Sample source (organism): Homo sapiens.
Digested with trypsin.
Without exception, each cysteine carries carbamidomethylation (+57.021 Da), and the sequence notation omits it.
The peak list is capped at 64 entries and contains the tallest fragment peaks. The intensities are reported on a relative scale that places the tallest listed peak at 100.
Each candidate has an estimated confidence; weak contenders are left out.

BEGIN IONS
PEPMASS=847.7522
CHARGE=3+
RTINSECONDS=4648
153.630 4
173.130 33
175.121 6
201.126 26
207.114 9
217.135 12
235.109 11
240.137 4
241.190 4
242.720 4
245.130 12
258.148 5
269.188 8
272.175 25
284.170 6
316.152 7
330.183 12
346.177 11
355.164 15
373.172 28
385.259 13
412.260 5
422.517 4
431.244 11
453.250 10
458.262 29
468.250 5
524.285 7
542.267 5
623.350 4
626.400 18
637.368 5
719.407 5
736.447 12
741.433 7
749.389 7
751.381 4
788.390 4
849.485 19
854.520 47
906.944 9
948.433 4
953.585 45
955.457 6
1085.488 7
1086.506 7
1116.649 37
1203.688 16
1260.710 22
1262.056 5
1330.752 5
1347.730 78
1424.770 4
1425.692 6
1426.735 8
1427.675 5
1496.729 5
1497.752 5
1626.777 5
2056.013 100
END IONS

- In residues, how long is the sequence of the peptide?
  Residues: 23.

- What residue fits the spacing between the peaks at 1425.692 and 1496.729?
  The spacing of 71.037 matches alanine (A), whose residue mass is 71.037.

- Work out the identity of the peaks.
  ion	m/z
y2 +HK	284.170
y3 +F	431.244
y6 +IED	788.390
y7 +C	948.433
y8 +H	1085.488
y12	1425.692
y13 +A	1496.729
y18	2056.013
b2 +SL	201.126
b3 +D	316.152
b4 +G	373.172
b4-H2O	355.164
b5-H2O	468.250
a2	173.130
internal PFT	346.177

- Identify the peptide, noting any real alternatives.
  SLDGIPFTVDAGGLIHCIEDFHK
Conf.: almost certain

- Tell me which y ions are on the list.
  y2, y3, y6, y7, y8, y12, y13 and y18.

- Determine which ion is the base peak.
  The peak at m/z 2056.013 comes from y18, that is, the last 18 residues (PFTVDAGGLIHCIEDFHK), charge 1+.

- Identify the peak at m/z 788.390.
  The ion y6 gives the peak at m/z 788.390; it corresponds to the last 6 residues (IEDFHK), charge 1+.